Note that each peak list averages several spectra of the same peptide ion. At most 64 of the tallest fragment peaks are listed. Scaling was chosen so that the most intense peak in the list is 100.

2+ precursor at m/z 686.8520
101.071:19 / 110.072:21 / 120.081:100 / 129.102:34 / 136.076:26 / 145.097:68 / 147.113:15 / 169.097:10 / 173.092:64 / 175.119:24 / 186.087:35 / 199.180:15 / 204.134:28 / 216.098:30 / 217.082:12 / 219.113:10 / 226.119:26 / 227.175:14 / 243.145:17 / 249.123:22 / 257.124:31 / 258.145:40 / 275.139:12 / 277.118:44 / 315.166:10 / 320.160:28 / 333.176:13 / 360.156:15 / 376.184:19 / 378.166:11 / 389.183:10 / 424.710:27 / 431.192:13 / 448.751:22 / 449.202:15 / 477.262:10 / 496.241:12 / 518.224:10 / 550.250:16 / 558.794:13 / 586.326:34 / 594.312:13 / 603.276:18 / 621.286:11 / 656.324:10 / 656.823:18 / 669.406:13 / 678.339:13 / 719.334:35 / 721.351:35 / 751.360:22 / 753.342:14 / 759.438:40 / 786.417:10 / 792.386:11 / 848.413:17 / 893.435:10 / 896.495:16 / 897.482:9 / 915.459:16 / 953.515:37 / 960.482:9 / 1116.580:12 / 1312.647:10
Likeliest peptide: ANAYGHGLIETAR
Posterior probability: 85%
Competing matches: ANAYGHGLLETAR - 15%
Modified residues: none
Calculated mass: 1371.6895 Da
Intensity explained: 22%
Residues whose order the peaks leave open: A1-N2, G7-A12
Fragment annotation for the first candidate: {"110.072": "immonium H", "136.076": "immonium Y", "175.119": "y(1)", "186.087": "b(2)", "257.124": "b(3)", "448.751": "y(8)^2", "477.262": "y(9)^2", "558.794": "y(10)^2", "594.312": "y(11)^2", "678.339": "precursor-NH3^2", "759.438": "y(7)", "896.495": "y(8)", "953.515": "y(9)", "1116.580": "y(10)"}

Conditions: Biological source: Escherichia coli. Fragmentation was carried out by HCD.